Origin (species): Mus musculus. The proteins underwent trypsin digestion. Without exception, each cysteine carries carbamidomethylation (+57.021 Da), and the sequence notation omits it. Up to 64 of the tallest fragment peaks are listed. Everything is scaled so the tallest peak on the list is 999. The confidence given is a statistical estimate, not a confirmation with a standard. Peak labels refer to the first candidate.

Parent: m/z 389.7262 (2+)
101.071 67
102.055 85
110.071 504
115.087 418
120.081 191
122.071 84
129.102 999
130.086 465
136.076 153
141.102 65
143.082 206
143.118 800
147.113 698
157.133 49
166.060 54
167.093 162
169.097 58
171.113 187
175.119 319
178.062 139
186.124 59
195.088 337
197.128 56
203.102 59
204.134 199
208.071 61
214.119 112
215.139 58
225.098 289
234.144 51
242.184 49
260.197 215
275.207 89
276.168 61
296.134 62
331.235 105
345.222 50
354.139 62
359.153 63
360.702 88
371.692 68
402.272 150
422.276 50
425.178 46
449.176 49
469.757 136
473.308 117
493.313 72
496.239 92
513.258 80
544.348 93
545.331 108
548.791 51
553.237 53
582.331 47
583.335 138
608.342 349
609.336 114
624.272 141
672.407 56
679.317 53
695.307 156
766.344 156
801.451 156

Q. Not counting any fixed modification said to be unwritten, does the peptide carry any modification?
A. The answer is no.

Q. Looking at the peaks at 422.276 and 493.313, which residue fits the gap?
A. Here the gap is 71.037, a match for alanine (A) with its residue mass of 71.037.

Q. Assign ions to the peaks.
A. 120.081 immonium F | 129.102 y1-H2O | 130.086 y1-NH3 | 143.118 a2 | 147.113 y1 | 171.113 b2 | 275.207 y2 | 422.276 y3 | 493.313 y4 | 608.342 y5

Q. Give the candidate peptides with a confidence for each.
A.
  AVDAFKK | 99%
Further peaks fit a co-eluting peptide: AASHEQAAAALK, 3+, precursor 389.88. Ions: 143.082 b2 | 260.197 y2 | 331.235 y3 | 402.272 y4 | 473.308 y5 | 544.348 y6 | 624.272 b6 | 672.407 y7 | 695.307 b7 | 766.344 b8 | 801.451 y8